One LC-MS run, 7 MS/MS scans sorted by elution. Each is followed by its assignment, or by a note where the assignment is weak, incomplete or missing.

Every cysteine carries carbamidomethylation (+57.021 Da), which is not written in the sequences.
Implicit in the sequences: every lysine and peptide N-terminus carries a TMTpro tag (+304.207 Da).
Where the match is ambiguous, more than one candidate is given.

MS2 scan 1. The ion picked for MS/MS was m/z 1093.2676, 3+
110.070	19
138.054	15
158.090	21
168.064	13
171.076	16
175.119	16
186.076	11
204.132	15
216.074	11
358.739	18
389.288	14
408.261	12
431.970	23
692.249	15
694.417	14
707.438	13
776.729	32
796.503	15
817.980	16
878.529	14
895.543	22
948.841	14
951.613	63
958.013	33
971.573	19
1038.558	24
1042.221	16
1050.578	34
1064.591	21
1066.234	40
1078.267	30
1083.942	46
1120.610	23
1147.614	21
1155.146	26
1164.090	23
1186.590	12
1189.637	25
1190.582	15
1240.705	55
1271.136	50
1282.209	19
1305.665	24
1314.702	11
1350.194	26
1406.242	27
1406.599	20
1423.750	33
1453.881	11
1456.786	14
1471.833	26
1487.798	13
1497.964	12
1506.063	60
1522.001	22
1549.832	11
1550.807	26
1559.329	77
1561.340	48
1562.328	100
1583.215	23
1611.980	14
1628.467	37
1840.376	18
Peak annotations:
y3: 694.417
b6++: 817.980
y5: 878.529
b3: 951.613
y6: 1038.558
b11++: 1120.610
y14++: 1164.090
y16++: 1271.136
y8: 1314.702
b5: 1497.964
Putative IDs:
1) KVDKNDEAEYICIAENK, carrying a sodium ion in place of a proton (+21.982 Da) at an undetermined site, fairly confident

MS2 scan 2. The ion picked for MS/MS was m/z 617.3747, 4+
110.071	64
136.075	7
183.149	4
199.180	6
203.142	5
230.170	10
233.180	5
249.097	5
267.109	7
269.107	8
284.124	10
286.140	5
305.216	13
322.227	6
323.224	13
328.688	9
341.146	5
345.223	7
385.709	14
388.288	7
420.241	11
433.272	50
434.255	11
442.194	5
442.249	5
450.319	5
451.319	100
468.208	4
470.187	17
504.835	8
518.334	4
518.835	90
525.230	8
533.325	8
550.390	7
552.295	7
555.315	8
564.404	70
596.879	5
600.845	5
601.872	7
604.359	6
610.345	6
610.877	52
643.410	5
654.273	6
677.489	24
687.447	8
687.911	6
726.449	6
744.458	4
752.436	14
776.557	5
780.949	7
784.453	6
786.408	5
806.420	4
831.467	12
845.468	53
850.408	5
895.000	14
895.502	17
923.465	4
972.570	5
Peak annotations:
internal PGE: 284.124
internal GEV: 286.140
tag ion: 305.216
internal PGEG: 341.146
b1: 434.255
y1: 451.319
internal PSPGE: 468.208
internal PGEGE: 470.187
b4++: 518.835
internal PSPGEG: 525.230
b2: 533.325
y2: 564.404
b6-H2O++: 601.872
b3: 604.359
b6++: 610.877
y3: 677.489
b8++: 687.911
b9++: 752.436
y4: 776.557
b10++: 780.949
b11++: 845.468
b12++: 895.000
b12++ iso1: 895.502
Putative IDs:
1) EVAKPSPGEGEVLLK with an M+1 precursor, confident

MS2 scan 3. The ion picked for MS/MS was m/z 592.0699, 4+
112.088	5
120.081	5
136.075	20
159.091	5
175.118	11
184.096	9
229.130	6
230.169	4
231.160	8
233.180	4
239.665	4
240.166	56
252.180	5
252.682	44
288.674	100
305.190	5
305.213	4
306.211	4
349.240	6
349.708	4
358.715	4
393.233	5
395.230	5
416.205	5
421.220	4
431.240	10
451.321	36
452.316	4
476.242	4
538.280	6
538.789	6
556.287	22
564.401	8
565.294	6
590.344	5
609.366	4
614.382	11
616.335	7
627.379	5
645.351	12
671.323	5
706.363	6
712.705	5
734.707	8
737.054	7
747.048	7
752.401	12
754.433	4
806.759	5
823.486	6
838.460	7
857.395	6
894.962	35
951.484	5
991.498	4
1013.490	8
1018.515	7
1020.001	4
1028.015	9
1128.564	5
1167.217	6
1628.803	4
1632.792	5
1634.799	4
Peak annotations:
R-NH3 immonium: 112.088
F immonium: 120.081
Y immonium: 136.075
W immonium: 159.091
y1: 175.118
y2-NH3: 229.130
b1++: 231.160
b2++: 288.674
tag ion: 305.213
b5++: 431.240
b7++: 538.280
y4: 556.287
b3-NH3: 616.335
y7++: 645.351
y9++: 752.401
b8++: 754.433
y6: 857.395
y12++: 894.962
Putative IDs:
1) RN[Deamidated]GIDVDKWDYFAR with an M+1 precursor, fairly confident

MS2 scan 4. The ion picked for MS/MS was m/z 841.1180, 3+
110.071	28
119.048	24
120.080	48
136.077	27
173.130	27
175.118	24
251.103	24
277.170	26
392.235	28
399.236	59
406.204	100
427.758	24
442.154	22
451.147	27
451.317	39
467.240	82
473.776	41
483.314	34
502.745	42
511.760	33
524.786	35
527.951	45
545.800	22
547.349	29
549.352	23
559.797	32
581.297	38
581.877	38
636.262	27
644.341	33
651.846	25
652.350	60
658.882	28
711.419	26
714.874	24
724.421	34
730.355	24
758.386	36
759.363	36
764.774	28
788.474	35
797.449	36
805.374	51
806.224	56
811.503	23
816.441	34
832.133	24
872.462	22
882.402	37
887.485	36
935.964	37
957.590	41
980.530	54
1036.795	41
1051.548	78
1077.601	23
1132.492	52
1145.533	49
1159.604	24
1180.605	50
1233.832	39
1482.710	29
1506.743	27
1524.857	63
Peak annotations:
F immonium: 120.080
Y immonium: 136.077
y1: 175.118
y4: 406.204
b3++: 483.314
y6: 636.262
y8: 882.402
y16++: 1051.548
y10: 1132.492
Putative IDs:
1) DLKPVLDSYVFN[Deamidated]DGSSR, tentative

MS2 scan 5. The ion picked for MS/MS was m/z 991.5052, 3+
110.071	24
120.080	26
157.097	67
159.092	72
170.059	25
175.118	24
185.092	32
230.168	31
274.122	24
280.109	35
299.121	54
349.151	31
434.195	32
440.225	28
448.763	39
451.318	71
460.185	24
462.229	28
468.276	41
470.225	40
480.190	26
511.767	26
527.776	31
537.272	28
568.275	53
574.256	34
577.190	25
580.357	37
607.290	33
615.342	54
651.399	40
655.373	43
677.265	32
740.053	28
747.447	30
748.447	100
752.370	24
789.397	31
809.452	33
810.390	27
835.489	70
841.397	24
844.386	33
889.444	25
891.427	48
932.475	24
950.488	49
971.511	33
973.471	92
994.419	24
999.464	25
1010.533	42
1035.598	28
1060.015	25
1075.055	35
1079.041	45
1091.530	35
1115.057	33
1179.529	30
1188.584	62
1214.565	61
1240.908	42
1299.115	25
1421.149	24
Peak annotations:
F immonium: 120.080
y1: 451.318
b1: 468.276
y2: 580.357
b8-NH3++: 607.290
b2: 615.342
y3: 651.399
y4: 748.447
y5: 835.489
y7: 1035.598
b16-H2O++: 1060.015
Putative IDs:
1) YFGGTEDRLSCFAQTVSPAEK with an M+1 precursor, leaning
2) YFGGTEDRLSCFAQ[Deamidated]TVSPAEK, doubtful
The extra dalton could be deamidation or an isotope peak.

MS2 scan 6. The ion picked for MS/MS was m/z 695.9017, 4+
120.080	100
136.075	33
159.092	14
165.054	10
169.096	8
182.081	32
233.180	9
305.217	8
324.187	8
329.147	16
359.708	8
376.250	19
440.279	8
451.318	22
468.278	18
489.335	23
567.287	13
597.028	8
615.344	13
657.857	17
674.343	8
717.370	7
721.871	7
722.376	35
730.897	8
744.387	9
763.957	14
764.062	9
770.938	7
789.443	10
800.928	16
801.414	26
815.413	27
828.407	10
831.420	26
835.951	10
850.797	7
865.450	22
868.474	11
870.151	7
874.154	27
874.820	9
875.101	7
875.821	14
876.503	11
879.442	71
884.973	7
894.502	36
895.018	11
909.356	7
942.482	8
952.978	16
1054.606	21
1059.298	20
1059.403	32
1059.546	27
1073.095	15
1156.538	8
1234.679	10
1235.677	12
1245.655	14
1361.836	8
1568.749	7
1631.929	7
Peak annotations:
F immonium: 120.080
b1: 376.250
y1: 451.318
b2: 489.335
y13++: 1073.095
Putative IDs:
1) ALFEEVPELLTEAEKK and a sodium ion in place of a proton (+21.982 Da), position not fixed by the fragments, doubtful

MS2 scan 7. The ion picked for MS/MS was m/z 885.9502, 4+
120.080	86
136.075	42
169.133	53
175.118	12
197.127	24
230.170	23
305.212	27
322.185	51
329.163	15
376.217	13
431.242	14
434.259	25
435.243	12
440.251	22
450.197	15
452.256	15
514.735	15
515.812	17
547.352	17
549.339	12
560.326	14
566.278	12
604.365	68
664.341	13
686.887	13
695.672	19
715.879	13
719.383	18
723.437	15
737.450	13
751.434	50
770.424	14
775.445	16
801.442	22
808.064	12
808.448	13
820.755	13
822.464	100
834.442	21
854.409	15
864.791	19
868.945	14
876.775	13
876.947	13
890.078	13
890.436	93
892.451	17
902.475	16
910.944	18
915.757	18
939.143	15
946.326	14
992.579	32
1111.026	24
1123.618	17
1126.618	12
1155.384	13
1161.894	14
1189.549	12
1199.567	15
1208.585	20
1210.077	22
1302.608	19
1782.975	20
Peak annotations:
F immonium: 120.080
internal PV-CO: 169.133
y1: 175.118
internal PV: 197.127
tag ion: 305.212
y2: 322.185
b1: 434.259
b2: 547.352
b3: 604.365
y5: 664.341
y9++: 719.383
a4: 723.437
b4: 751.434
b5: 822.464
y11++: 834.442
y7: 890.436
b7: 992.579
b8: 1123.618
y17-NH3++: 1199.567
Putative IDs:
1) EIGFAIGMPVCEFDMVKDPEVQDFR with an M+3 precursor, confident

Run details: Organism: Homo sapiens. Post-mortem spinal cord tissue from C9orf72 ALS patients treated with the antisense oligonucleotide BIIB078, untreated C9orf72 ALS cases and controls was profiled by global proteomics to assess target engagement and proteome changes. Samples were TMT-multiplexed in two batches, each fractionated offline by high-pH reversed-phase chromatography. Sample details: run type: fraction series; material: spinal cord tissue; extract: high-pH reversed-phase peptide fraction; fraction: 87. The proteins had been digested by trypsin. Instrument: Orbitrap Astral (fragmentation by HCD).